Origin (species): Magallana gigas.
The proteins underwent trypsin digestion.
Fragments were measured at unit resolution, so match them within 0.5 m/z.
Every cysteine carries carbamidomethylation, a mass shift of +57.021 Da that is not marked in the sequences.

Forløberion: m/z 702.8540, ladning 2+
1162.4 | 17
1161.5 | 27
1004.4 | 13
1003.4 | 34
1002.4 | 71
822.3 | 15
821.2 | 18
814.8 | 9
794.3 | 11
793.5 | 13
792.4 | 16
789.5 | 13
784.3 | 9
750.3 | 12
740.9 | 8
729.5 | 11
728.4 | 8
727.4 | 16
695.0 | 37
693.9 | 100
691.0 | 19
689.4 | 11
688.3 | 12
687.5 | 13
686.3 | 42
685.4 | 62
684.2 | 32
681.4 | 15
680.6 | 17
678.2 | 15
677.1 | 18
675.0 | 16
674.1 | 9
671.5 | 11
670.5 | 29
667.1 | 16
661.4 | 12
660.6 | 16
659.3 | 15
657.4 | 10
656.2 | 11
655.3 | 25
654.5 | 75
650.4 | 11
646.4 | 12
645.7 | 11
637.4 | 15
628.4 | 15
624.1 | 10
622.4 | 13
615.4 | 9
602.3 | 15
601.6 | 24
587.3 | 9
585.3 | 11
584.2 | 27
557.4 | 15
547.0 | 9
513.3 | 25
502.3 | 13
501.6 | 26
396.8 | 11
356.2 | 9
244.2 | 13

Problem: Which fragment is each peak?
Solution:
* 244.2 = y2
* 396.8 = y7++
* 584.2 = y5
* 585.3 = y5 isotope
* 637.4 = y12++
* 655.3 = y6
* 656.2 = y6 isotope
* 693.9 = precursor-H2O++
* 750.3 = b7
* 792.4 = y7
* 821.2 = b8
* 1002.4 = y9
* 1003.4 = y9 isotope
* 1161.5 = b11
* 1162.4 = b11 isotope

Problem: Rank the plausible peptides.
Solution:
1. MAAEPIHAPNEPK	90%

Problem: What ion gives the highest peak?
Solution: mz=693.9; ion=precursor-H2O++; description=the whole peptide after loss of water